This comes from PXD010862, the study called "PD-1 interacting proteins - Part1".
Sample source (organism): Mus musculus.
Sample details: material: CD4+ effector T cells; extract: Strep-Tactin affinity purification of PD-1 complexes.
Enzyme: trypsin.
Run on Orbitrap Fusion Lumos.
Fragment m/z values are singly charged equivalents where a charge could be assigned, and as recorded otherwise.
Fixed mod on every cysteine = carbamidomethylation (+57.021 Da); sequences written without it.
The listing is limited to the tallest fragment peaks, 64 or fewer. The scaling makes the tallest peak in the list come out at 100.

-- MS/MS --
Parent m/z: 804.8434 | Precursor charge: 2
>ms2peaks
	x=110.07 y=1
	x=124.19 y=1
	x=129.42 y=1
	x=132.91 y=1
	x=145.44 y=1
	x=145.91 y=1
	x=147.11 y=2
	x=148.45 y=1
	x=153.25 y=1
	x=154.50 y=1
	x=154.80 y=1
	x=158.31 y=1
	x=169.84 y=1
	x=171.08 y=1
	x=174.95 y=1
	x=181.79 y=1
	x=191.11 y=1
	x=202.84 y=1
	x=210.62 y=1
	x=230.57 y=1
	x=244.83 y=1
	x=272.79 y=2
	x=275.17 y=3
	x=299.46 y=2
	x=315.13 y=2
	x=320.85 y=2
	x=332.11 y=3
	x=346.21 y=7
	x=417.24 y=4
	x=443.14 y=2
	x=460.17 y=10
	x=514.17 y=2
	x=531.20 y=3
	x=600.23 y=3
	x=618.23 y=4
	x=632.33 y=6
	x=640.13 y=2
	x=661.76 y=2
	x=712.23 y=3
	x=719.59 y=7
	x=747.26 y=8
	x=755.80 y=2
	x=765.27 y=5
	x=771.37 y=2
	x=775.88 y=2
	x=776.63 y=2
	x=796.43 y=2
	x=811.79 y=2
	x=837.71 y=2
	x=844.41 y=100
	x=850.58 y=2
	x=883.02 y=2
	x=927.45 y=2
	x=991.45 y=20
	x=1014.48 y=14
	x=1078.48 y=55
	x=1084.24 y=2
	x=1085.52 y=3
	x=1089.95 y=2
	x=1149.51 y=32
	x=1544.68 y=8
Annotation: 147.11 y1; 275.17 y2; 315.13 int DQA; 332.11 b3; 346.21 y3; 417.24 y4; 443.14 b4-NH3; 460.17 b4; 514.17 b5-NH3; 531.20 b5; 600.23 b6-H2O; 618.23 b6; 632.33 y6; 747.26 b7-H2O; 765.27 b7; 844.41 y8; 927.45 y9-CH4SO; 991.45 y9; 1014.48 y10-CH4SO; 1078.48 y10; 1085.52 y11-CH4SO; 1149.51 y11
Suggested sequence: N[Deamidated]TDQASM[Oxidation]PDNTAAQK
Posterior probability: 0.95
Mods: deamidation on N1 and oxidation on M7; Formula: C62H101N19O29S; Precursor mass error: -0.7 ppm; Intensity explained: 80%; Bonds covered: 10 of 14; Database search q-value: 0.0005